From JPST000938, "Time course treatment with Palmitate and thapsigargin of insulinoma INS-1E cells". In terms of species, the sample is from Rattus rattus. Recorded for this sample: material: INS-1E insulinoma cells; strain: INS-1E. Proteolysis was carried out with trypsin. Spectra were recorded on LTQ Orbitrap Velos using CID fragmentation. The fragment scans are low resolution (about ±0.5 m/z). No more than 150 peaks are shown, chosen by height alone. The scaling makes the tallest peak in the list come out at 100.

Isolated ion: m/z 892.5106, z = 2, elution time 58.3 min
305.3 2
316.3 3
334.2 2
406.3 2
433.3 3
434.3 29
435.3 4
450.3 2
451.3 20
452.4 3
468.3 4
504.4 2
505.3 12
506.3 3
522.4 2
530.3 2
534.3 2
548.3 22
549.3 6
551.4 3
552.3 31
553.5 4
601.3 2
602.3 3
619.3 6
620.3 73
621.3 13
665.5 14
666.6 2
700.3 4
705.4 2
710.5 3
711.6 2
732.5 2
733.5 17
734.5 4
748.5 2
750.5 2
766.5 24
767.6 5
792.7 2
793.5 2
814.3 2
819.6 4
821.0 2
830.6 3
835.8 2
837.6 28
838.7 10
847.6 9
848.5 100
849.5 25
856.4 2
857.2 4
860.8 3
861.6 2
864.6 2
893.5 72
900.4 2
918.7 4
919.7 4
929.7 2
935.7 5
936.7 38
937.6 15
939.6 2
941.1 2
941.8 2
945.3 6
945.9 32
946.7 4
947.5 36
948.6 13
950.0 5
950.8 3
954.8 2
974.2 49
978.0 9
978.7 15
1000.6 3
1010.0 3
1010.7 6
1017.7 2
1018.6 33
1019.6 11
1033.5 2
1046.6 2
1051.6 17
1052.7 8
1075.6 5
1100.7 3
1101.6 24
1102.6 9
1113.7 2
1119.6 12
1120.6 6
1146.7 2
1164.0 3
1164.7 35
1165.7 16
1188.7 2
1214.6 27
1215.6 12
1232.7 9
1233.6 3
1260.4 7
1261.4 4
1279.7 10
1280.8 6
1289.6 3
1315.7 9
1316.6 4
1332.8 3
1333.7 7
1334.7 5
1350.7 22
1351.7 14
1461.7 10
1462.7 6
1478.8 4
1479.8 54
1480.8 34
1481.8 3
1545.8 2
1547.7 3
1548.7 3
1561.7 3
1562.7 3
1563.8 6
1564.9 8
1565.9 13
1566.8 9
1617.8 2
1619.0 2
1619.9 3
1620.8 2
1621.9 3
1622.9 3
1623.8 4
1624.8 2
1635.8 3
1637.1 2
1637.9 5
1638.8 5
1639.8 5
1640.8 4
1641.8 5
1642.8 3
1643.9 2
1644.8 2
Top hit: (+304.21)-EADLDVATITK(+304.21)
Confidence in the match: 90%
Modifications: an iTRAQ 8-plex tag on the N-terminus and an iTRAQ 8-plex tag on K11
Elemental formula: C64[13C]14H134N18[15N]2O26
Precursor error: -6.8 ppm
Share of listed intensity explained: 58%
Cleavages seen: 10 of 10
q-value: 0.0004
Neutral mass: 1783.007 Da
Peaks accounted for:
m/z 848.5: b5
m/z 620.3: b3
m/z 936.7: y6
m/z 947.5: b6
m/z 1164.7: y8
m/z 1018.6: b7
m/z 552.3: y2
m/z 434.3: b1
m/z 837.6: y5
m/z 1214.6: b9-H2O
m/z 849.5: b5 13C
m/z 1101.6: b8-H2O
m/z 766.5: y4
m/z 1350.7: y10
m/z 451.3: y1
m/z 1051.6: y7
m/z 733.5: b4
m/z 1165.7: y8 13C
m/z 937.6: y6 13C
m/z 665.5: y3
m/z 1351.7: y10 13C
m/z 948.6: b6 13C
m/z 621.3: b3 13C
m/z 1119.6: b8
m/z 1215.6: b9-H2O 13C
m/z 505.3: b2
m/z 1019.6: b7 13C
m/z 1279.7: y9
m/z 838.7: y5 13C
m/z 1315.7: b10-H2O
m/z 1102.6: b8-H2O 13C
m/z 1232.7: b9
m/z 1052.7: y7 13C
m/z 1120.6: b8 13C
m/z 1280.8: y9 13C
m/z 767.6: y4 13C
m/z 553.5: y2 13C
m/z 435.3: b1 13C
m/z 734.5: b4 13C
m/z 819.6: y5-H2O
m/z 918.7: y6-H2O
m/z 1316.6: b10-H2O 13C
m/z 1233.6: b9 13C
m/z 1332.8: y10-H2O
m/z 506.3: b2 13C
m/z 602.3: b3-H2O
m/z 1000.6: b7-H2O
m/z 452.4: y1 13C
m/z 406.3: a1
m/z 748.5: y4-H2O
m/z 705.4: a4
m/z 1146.7: y8-H2O
m/z 666.6: y3 13C